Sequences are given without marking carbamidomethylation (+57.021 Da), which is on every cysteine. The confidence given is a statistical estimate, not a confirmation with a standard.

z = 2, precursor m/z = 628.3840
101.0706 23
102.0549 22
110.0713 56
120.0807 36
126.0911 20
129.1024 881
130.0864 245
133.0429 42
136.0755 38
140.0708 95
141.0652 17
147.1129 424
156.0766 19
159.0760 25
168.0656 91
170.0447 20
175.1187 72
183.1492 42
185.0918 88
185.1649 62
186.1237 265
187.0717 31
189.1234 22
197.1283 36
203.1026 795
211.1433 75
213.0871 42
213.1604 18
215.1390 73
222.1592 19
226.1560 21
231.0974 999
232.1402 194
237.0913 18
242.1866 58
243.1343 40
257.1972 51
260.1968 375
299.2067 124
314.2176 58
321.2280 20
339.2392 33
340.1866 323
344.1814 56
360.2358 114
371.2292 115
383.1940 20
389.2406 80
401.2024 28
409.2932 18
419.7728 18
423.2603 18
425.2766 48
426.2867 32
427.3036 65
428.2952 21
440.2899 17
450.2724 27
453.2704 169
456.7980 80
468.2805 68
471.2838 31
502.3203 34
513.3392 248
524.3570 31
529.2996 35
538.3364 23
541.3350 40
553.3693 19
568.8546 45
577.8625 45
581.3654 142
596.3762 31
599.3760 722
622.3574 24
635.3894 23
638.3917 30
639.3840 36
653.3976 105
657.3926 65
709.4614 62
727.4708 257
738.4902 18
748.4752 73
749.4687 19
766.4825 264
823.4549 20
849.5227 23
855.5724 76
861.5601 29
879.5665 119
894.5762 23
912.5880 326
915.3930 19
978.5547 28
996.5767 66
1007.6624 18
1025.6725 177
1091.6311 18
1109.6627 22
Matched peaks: Imm-E 102.0549; y1-H2O 129.1024; y1-NH3 130.0864; y1 147.1129; internal-PL-CO 183.1492; internal-GK 186.1237; a2 203.1026; internal-PL 211.1433; b2-H2O 213.0871; internal-EL-CO 215.1390; internal-KP 226.1560; b2 231.0974; y2-H2O 242.1866; internal-EL 243.1343; internal-KK 257.1972; y2 260.1968; internal-LGK 299.2067; internal-GKK 314.2176; internal-KPL 339.2392; internal-PLE 340.1866; b3 344.1814; y3-H2O 371.2292; b4-H2O 383.1940; y3 389.2406; b4 401.2024; y7-NH3++ 419.7728; internal-LGKK 427.3036; internal-PLEL 453.2704; y8++ 456.7980; internal-KPLE 468.2805; y4 502.3203; y9++ 513.3392; b5 529.2996; y10-H2O++ 568.8546; y10++ 577.8625; y5-H2O 581.3654; y5 599.3760; b6-H2O 639.3840; b6 657.3926; y6-H2O 709.4614; y6 727.4708; b8-H2O 849.5227; y7 855.5724; y8-H2O 894.5762; y8 912.5880; b9-H2O 978.5547; b9 996.5767; y9-H2O 1007.6624; y9 1025.6725; b10 1109.6627
Call: TELGKKPLELK (confidence 0.99)
Modified residues: none | Formula: C57H102N14O17 | Precursor mass error: -1.0 ppm | Share of listed intensity explained: 78% | Bond coverage: 10 of 10

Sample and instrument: Fragmentation was done with HCD. These are synthetic peptides, not a digest.